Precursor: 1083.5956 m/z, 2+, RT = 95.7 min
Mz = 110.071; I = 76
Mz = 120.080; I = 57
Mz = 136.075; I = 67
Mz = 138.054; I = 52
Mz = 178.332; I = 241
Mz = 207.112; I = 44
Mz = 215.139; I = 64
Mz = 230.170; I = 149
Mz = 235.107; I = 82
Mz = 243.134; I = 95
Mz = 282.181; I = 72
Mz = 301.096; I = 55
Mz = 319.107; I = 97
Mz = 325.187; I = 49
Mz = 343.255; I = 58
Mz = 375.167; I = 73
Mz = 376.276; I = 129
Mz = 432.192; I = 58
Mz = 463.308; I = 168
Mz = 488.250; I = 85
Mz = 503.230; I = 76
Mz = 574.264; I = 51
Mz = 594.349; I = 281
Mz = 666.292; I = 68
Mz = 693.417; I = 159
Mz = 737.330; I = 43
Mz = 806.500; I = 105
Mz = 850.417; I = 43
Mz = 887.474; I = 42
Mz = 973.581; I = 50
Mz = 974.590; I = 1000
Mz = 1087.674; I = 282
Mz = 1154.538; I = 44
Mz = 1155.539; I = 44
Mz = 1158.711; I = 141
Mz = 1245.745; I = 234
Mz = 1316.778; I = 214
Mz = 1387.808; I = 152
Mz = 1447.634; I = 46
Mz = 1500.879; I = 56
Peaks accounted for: y1 +K(tmt) (376.28), y2 +S (463.31), y3 +M (594.35), y4 +V (693.42), y5 +L (806.50), y7 +PA (974.59), y8 +L (1087.67), y9 +A (1158.71), y10 +S (1245.75), y11 +A (1316.78), y12 +A (1387.81), b2 +YA (235.11), b6 (666.29), b8 +LA (850.42), a2 (207.11), int. ALP (282.18), int. C(cam)SA-H2O (301.10), int. C(cam)SA (319.11), int. AIC(cam)S (432.19), Y immonium (136.08), whole tag (230.17)
Assignment: YAIC(cam)SALAASALPALVMSK(tmt) (very strong, 99%)
PTMs: carbamidomethylation on C4 and a TMT 6/10/11-plex tag on K19; Calculated monoisotopic mass: 2165.1791 Da; Intensity explained: 73%; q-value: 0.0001; Source protein: Large ribosomal subunit protein uL4 (RPL4, P36578); Location: 122-140; Order taken from the database: Y1-A2, I3-A6, P13-A14

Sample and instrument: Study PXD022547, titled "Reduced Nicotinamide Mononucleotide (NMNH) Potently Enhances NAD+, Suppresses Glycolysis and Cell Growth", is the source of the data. In terms of species, the sample is from Homo sapiens. Peptides were generated by digestion with trypsin. MS/MS on Orbitrap Fusion Lumos, fragmentation by HCD.